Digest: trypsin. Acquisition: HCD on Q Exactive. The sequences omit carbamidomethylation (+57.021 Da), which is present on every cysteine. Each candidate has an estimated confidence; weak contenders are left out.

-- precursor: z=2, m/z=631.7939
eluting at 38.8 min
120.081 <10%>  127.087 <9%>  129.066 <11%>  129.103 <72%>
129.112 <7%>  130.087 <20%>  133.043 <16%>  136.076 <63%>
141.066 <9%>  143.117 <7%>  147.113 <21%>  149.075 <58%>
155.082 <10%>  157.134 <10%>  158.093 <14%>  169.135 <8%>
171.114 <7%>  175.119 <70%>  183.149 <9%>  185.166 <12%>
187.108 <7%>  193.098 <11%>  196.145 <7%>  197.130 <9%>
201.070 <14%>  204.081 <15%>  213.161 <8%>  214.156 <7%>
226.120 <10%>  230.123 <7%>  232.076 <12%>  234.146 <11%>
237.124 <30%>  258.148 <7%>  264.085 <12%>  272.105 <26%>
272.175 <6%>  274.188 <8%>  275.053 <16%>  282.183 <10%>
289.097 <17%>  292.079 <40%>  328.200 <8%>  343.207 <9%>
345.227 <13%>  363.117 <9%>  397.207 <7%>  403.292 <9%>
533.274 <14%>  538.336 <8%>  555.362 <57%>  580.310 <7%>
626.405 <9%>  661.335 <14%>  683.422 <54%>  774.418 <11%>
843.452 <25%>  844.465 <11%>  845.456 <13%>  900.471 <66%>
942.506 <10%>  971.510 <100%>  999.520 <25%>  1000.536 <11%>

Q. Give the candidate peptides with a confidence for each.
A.
1. MCAGCGAPIAVR	99%

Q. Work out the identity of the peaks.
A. y10 (971.510); y1 (175.119); y9 (900.471); y5 (555.362); y7 (683.422); b2 (292.079); y8 (843.452); internal CAG (289.097); imm(C(cam)) (133.043); internal CA-CO (204.081); y1-NH3 (158.093); y3 (345.227); internal CA (232.076); a2 (264.085); internal AG (129.066); internal GAP (226.120); internal API (282.183); b3 (363.117); y6 (626.405); y5-NH3 (538.336); y3-NH3 (328.200); y2 (274.188); internal AV (171.114); internal AV-CO (143.117)

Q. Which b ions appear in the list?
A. b2 and b3.

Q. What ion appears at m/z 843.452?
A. m/z 843.452 corresponds to y8, i.e. the last 8 residues (CGAPIAVR), charge 1+.

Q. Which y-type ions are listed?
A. y1, y2, y3, y5, y6, y7, y8, y9 and y10.

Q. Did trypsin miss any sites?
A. There are none.